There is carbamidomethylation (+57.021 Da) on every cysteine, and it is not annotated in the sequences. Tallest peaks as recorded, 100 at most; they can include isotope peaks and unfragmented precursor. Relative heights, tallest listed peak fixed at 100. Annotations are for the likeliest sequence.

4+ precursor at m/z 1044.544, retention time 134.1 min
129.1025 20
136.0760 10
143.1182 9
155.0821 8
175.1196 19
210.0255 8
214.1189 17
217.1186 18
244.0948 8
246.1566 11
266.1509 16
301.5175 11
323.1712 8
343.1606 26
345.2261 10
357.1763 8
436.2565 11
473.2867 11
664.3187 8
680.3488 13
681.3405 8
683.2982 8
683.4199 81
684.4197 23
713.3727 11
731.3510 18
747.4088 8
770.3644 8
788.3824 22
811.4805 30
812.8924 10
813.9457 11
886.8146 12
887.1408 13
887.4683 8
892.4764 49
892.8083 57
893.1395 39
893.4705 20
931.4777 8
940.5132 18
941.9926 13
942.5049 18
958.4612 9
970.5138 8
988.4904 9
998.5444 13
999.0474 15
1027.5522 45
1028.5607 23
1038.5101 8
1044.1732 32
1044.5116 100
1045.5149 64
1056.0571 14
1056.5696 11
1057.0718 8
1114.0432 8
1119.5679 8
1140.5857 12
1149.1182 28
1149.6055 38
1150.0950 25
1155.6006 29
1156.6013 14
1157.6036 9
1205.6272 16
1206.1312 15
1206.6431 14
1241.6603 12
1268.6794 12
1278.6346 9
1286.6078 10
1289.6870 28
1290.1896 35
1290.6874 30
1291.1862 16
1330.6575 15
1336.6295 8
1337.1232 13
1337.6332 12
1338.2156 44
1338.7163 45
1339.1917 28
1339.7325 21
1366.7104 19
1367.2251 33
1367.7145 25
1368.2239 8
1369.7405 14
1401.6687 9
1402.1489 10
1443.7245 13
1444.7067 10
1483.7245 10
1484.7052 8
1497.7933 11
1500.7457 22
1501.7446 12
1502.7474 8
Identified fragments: 683.4199 y6; 892.8083 y24 3+ M+1; 892.4764 y24 3+; 1027.5522 y9; 1338.7163 y24 2+ M+1; 1338.2156 y24 2+; 893.1395 y24 3+ M+2; 1290.1896 y23 2+ M+1; 811.4805 y7; 1290.6874 y23 2+ M+2; 1155.6006 y10; 1289.6870 y23 2+; 1149.1182 y20 2+; 343.1606 b3; 684.4197 y6 M+1; 1028.5607 y9 M+1; 1500.7457 b15; 893.4705 y24 3+ M+3; 1366.7104 y25 2+; 175.1196 y1; 940.5132 y8; 214.1189 b2; 1291.1862 y23 2+ M+3; 266.1509 PPA internal; 1205.6272 y21 2+; 1206.1312 y21 2+ M+1; 999.0474 y18 2+ M+1; 1330.6575 b13; 1056.0571 y19 2+; 1369.7405 y12; 1156.6013 y10 M+1; 1206.6431 y21 2+ M+2; 1443.7245 b14; 941.9926 y17 2+; 998.5444 y18 2+; 1268.6794 y11; 1140.5857 y20-NH3 2+; 1501.7446 b15 M+1; 246.1566 y2; 1497.7933 y13; 473.2867 y4; 713.3727 b7; 345.2261 y3; 1483.7245 b15-NH3; 1157.6036 y10 M+2; 1502.7474 b15 M+2; 155.0821 GP internal; 323.1712 GPPA internal; 357.1763 NEL internal; 970.5138 b9; 931.4777 b19-NH3 2+; 244.0948 NE internal
First choice: VNELSGIKESDTGLGPPALWDLAADKQTLQSEQPLQVAR
Conf.: 99%
Mods: none
Molecular formula: C182H296N50O62
Intensity explained: 58%
Cleavages seen: 25 of 38
Source protein: 26S protease regulatory subunit 7 (DPMN_124192, A0A9D4GS93)
Protein positions: 59-97
Order not shown by the fragments: V1-N2, L4-I7, K8-E9, S10-G13, P17-A18, A23-K26, P34-L35

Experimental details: Taxonomy: Dreissena rostriformis bugensis. Sample details: material: digestive gland. Enzymatic digestion was performed using trypsin. Instrument of acquisition: Q Exactive HF-X.